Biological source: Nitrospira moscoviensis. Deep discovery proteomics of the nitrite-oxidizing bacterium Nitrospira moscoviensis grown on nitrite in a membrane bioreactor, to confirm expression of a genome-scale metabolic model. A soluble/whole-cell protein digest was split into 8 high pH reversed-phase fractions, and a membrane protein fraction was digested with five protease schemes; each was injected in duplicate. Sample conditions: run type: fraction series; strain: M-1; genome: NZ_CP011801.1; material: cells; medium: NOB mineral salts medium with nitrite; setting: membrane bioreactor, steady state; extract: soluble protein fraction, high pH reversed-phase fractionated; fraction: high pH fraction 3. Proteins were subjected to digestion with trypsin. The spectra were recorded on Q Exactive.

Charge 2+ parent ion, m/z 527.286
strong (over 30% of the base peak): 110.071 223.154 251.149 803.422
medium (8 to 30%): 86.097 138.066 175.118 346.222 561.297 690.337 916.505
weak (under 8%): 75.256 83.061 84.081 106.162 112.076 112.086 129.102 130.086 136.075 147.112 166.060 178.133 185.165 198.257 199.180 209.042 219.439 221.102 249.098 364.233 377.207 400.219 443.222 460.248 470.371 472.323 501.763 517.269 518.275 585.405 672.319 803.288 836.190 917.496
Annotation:
m/z 110.071: H immonium
m/z 223.154: a2
m/z 251.149: b2
m/z 803.422: y7
m/z 561.297: y5
m/z 916.505: y8
m/z 690.337: y6
m/z 86.097: L/I immonium
m/z 346.222: b3-H2O
m/z 175.118: y1
m/z 460.248: y4
m/z 443.222: y4-NH3
m/z 518.275: precursor-H2O(2+)
m/z 112.086: R-NH3 immonium
m/z 364.233: b3
Peptide: HLIETPTSR
Probability correct: 0.99
Competing matches: n/a
Modified residues: none
Intensity explained: 79%
Bond coverage: 6 of 8
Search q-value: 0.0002
Neutral mass: 1052.557 Da